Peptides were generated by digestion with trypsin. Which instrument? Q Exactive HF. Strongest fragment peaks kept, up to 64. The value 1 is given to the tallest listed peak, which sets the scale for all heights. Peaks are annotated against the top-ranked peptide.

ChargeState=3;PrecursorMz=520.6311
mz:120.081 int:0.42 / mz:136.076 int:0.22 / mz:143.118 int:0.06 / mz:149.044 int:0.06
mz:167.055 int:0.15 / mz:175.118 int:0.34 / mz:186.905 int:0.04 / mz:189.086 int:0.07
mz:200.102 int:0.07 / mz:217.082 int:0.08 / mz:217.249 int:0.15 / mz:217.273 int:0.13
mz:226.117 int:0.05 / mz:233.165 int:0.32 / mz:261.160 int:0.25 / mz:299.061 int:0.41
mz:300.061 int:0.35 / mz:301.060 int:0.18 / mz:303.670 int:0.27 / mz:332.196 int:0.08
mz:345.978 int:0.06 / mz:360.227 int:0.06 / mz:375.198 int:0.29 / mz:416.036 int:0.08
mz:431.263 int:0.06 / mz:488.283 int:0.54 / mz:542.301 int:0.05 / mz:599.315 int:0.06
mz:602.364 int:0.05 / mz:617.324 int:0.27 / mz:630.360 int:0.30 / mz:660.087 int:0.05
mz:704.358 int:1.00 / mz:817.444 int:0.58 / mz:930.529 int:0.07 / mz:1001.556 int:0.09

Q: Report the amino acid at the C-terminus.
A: Arginine (R)

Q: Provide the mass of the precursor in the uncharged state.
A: Computed: 1558.871 Da. Method: (m/z − 1.00728) × 3.

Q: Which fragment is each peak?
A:
120.081  immonium F
175.118  y1
189.086  internal SE-CO
200.102  internal AQ
217.082  internal SE
233.165  a2
261.160  b2
360.227  b3
375.198  y3
431.263  b4
488.283  y4
542.301  b5-NH3
599.315  y5-H2O
602.364  a6
617.324  y5
630.360  b6
704.358  y6
817.444  y7
930.529  y8
1001.556  y9

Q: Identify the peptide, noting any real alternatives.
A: FLVAQALLSELAER
Match confidence: firm, 99%
Other possibilities: n/a

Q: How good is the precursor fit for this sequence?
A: Calculation gives m/z 520.6312, hence an error of -0.3 ppm.

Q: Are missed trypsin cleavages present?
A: None were missed.

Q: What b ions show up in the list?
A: b2, b3, b4 and b6.